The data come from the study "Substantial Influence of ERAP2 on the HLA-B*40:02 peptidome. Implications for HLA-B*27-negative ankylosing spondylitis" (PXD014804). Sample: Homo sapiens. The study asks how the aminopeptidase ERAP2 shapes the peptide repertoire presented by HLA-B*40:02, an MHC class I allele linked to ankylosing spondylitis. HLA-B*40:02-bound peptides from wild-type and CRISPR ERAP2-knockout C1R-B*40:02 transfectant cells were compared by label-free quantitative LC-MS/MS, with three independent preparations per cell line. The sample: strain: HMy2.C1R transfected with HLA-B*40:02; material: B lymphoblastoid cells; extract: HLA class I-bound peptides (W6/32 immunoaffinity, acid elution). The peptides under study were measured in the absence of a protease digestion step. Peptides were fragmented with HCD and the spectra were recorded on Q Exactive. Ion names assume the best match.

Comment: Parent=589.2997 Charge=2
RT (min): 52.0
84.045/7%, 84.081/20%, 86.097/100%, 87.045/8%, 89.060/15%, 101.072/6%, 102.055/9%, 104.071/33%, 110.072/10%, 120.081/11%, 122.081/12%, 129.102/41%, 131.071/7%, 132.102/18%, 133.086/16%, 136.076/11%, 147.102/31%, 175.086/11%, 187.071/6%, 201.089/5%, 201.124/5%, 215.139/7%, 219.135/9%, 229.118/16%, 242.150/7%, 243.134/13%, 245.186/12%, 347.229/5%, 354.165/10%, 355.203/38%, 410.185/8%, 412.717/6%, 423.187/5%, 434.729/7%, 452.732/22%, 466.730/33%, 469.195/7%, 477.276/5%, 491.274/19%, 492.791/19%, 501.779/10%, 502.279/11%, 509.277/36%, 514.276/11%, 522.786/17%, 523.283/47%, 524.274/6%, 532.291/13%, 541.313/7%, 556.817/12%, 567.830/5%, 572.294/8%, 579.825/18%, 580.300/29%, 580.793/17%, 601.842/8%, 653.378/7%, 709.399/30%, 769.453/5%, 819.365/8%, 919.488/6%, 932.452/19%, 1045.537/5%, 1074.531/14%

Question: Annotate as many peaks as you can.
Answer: 86.097 is immonium L/I; 355.203 is y7^2; 709.399 is y7; 84.081 is immonium K-NH3; 491.274 is int. PAGHK; 132.102 is y1; 354.165 is b3; 110.072 is immonium H; 219.135 is y2; 102.055 is immonium E; 469.195 is b4; 541.313 is y5; 84.045 is a1; 412.717 is y8^2; 101.072 is immonium Q; 201.124 is y2-H2O; 347.229 is y3

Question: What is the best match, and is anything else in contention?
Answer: (pyro)-QELDPAGHKSL
Est. probability: 90%

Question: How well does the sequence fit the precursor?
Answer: Calculation gives m/z 589.2960, hence an error of +6.2 ppm.